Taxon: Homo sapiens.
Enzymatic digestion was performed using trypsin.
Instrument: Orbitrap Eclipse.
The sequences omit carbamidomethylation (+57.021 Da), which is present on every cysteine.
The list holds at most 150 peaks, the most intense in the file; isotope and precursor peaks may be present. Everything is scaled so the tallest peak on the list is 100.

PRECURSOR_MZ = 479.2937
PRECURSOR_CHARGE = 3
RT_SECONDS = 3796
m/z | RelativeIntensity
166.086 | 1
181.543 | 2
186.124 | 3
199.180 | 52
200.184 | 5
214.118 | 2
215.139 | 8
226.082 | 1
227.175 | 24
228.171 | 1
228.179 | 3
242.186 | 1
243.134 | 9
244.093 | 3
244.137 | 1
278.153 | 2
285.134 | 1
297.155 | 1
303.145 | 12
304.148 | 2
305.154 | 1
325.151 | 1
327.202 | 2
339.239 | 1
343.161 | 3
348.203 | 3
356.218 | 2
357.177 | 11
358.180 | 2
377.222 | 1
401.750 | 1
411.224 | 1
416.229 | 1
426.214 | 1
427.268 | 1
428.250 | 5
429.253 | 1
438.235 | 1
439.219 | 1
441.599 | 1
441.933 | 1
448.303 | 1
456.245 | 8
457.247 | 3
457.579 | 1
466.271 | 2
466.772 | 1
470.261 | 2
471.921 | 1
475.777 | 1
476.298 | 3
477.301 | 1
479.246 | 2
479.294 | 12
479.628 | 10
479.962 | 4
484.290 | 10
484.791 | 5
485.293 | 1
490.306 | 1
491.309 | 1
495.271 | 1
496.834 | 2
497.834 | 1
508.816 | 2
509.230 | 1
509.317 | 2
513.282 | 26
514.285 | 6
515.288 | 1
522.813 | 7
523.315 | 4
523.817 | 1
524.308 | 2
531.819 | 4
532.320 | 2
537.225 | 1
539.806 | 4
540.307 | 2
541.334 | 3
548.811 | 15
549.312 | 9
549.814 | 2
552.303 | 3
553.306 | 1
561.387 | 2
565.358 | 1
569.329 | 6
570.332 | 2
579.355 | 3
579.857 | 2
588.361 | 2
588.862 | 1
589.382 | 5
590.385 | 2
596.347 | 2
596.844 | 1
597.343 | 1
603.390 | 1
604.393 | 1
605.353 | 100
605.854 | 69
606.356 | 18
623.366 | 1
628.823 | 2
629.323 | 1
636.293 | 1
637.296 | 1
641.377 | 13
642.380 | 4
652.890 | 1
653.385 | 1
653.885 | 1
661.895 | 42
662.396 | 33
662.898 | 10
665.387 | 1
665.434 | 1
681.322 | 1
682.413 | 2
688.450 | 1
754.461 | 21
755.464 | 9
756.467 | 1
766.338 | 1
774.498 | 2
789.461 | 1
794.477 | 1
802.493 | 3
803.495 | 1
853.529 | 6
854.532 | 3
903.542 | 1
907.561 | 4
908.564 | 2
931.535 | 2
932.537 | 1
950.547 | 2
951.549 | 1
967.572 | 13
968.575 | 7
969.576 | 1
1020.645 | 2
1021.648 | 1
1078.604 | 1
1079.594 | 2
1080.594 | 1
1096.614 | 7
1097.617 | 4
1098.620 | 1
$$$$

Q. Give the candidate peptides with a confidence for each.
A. ILLENVLKPLHF (almost certain)

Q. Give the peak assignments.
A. 166.09 -> y1, 303.15 -> y2, 416.23 -> y3, 513.28 -> y4, 641.38 -> y5, 754.46 -> y6, 853.53 -> y7, 427.27 -> y7++, 967.57 -> y8, 484.29 -> y8++, 1096.61 -> y9, 548.81 -> y9++, 605.35 -> y10++, 661.90 -> y11++, 441.60 -> y11+++, 227.18 -> b2, 682.41 -> b6, 1020.65 -> b9, 285.13 -> y2-H2O, 495.27 -> y4-H2O, 950.55 -> y8-NH3, 475.78 -> y8-NH3++, 1078.60 -> y9-H2O, 1079.59 -> y9-NH3, 539.81 -> y9-H2O++, 596.35 -> y10-H2O++, 652.89 -> y11-H2O++, 653.39 -> y11-NH3++, 665.39 -> b6-NH3, 199.18 -> a2, 479.29 -> parent+++, 186.12 -> int NV-CO, 214.12 -> int NV, 215.14 -> int LE-CO, 226.08 -> int EN-H2O, 242.19 -> int LK, 243.13 -> int LE, 244.09 -> int EN, 325.15 -> int ENV-H2O, 327.20 -> int NVL, 339.24 -> int LKP, 343.16 -> int ENV, 348.20 -> int PLH, 356.22 -> int LLE, 357.18 -> int LEN, 456.25 -> int LENV, 470.26 -> int LLEN, 476.30 -> int KPLH, 200.18 -> a2 isotope, 228.18 -> b2 isotope, 244.14 -> int LE isotope, 304.15 -> y2 isotope, 358.18 -> int LEN isotope, 441.93 -> y11+++ isotope, 457.25 -> int LENV isotope, 477.30 -> int KPLH isotope, 479.63 -> parent+++ isotope, 479.96 -> parent+++ 2nd isotope, 484.79 -> y8++ isotope, 485.29 -> y8++ 2nd isotope, 514.29 -> y4 isotope, 515.29 -> y4 2nd isotope, 540.31 -> y9-H2O++ isotope, 549.31 -> y9++ isotope, 549.81 -> y9++ 2nd isotope, 596.84 -> y10-H2O++ isotope, 597.34 -> y10-H2O++ 2nd isotope, 605.85 -> y10++ isotope, 606.36 -> y10++ 2nd isotope, 642.38 -> y5 isotope, 653.89 -> y11-NH3++ isotope, 662.40 -> y11++ isotope, 662.90 -> y11++ 2nd isotope, 755.46 -> y6 isotope, 756.47 -> y6 2nd isotope, 854.53 -> y7 isotope, 951.55 -> y8-NH3 isotope, 968.58 -> y8 isotope, 969.58 -> y8 2nd isotope, 1021.65 -> b9 isotope, 1080.59 -> y9-NH3 isotope, 1097.62 -> y9 isotope, 1098.62 -> y9 2nd isotope